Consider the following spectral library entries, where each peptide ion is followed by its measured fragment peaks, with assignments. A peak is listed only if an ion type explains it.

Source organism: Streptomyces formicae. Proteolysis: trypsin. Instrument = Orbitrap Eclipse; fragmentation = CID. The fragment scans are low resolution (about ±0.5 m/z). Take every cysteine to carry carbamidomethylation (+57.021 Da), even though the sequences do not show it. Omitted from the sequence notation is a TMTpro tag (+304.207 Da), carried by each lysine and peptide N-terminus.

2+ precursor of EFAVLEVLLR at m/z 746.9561
401.2	8	y(3)
406.2	13	a(1)
434.3	60	b(1)
500.3	91	y(4)
501.2	5	y(4) M+1
581.3	19	b(2)
652.3	46	b(3)
723.4	7	a(4)
738.0	29	parent-H2O²⁺
742.5	9	y(6)
751.4	43	b(4)
841.6	24	y(7)
864.5	30	b(5)
912.6	33	y(8)
913.6	9	y(8) M+1
993.6	95	b(6)
994.5	14	b(6) M+1
1059.6	100	y(9)
1092.6	47	b(7)
1188.7	15	b(8)-NH3
1205.7	61	b(8)
1318.7	21	b(9)
1319.7	7	b(9) M+1
Assignment confidence: firm, 99%

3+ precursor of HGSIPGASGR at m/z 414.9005
272.6	100	y(6)²⁺
293.6	17	b(3)²⁺
319.1	4	y(3)
329.2	5	y(7)²⁺
350.2	46	b(4)²⁺
390.1	5	y(4)
398.8	7	b(5)²⁺
408.9	19	parent-H2O³⁺
447.2	9	y(5)
448.2	2	y(5) M+1
544.3	75	y(6)
545.2	19	y(6) M+1
568.3	4	b(3)-H2O
586.3	9	b(3)
699.4	36	b(4)
700.4	9	b(4) M+1
Assignment confidence: firm, 98%

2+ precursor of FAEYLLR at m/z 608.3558
452.3	29	b(1)
505.3	15	b(2)-H2O
523.3	18	b(2)
564.3	97	y(4)
599.4	68	parent-H2O²⁺
652.4	100	b(3)
764.4	24	y(6)
815.4	44	b(4)
928.5	65	b(5)
1041.5	69	b(6)
1042.5	11	b(6) M+1
Assignment confidence: good, 95%

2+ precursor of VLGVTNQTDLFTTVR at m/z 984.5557
375.2	4	y(3)
376.3	15	a(1)
404.3	42	b(1)
476.2	5	y(4)
517.4	25	b(2)
574.4	20	b(3)
623.3	5	y(5)
645.4	8	a(4)
673.5	27	b(4)
736.5	74	y(6)
737.4	9	y(6) M+1
774.5	14	b(5)
851.4	8	y(7)
870.5	4	b(6)-H2O
888.5	10	b(6)
952.5	7	y(8)
1016.6	12	b(7)
1080.6	7	y(9)
1117.7	3	b(8)
1177.5	4	y(10)-NH3
1194.6	24	y(10)
1215.6	5	b(9)-NH3
1232.7	69	b(9)
1233.7	13	b(9) M+1
1278.6	3	y(11)-NH3
1295.6	55	y(11)
1296.6	11	y(11) M+1
1345.7	8	b(10)
1394.7	15	y(12)
1434.8	3	y(13)-NH3
1451.7	62	y(13)
1452.6	15	y(13) M+1
1492.8	11	b(11)
1493.7	3	b(11) M+1
1547.9	6	y(14)-NH3
1564.8	100	y(14)
1565.9	24	y(14) M+1
1794.0	3	b(14)
1794.9	3	b(14) M+1
Assignment confidence: firm, 99%

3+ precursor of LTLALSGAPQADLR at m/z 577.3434
288.1	2	y(2)
418.3	2	b(1)
452.3	12	b(6)²⁺
456.2	100	y(4)-H2O
457.7	4	y(9)²⁺
471.8	19	b(7)-H2O²⁺
480.8	6	b(7)²⁺
516.3	25	b(8)²⁺
699.4	27	y(6)
700.4	6	y(6) M+1
703.4	6	b(4)
770.4	3	y(7)
816.4	2	b(5)
827.4	7	y(8)
828.4	2	y(8) M+1
914.5	3	y(9)
1031.6	4	b(8)
Assignment confidence: firm, 99%